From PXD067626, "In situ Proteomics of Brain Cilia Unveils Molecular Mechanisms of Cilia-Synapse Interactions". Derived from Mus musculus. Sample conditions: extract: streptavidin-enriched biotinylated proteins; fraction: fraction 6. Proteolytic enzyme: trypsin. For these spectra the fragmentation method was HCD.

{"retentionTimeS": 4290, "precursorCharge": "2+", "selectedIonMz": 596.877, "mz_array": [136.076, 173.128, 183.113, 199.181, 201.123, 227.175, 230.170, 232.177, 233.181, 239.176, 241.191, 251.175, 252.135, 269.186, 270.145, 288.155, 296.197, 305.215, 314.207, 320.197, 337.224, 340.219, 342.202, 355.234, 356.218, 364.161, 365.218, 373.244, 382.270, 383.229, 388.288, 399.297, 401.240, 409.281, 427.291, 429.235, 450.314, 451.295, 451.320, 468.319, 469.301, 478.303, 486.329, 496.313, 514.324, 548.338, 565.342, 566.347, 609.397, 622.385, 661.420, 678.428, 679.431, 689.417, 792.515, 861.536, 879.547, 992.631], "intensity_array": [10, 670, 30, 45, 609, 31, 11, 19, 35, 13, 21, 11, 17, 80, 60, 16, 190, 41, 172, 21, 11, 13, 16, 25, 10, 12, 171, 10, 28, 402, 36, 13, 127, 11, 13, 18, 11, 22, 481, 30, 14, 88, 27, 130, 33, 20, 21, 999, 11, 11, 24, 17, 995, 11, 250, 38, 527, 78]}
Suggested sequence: SIISLLDK[+304.2071] (confidence 99%)
Theoretical neutral mass: 1191.7399 Da
Matched intensity: 87%
Backbone bonds with an ion: 6 of 7
Order not shown by the fragments: S1-I2
What each peak is:
451.320	y1
566.347	y2
679.431	y3
792.515	y4
879.547	y5
992.631	y6
201.123	b2
314.207	b3
401.240	b4
514.324	b5
548.338	y2-H2O
661.420	y3-H2O
861.536	y5-H2O
183.113	b2-H2O
296.197	b3-H2O
383.229	b4-H2O
496.313	b5-H2O
609.397	b6-H2O
173.128	a2
373.244	a4
486.329	a5
199.181	internal II-CO
227.175	internal II
342.202	internal LLD
427.291	internal IISL
429.235	internal SLLD
305.215	tag ion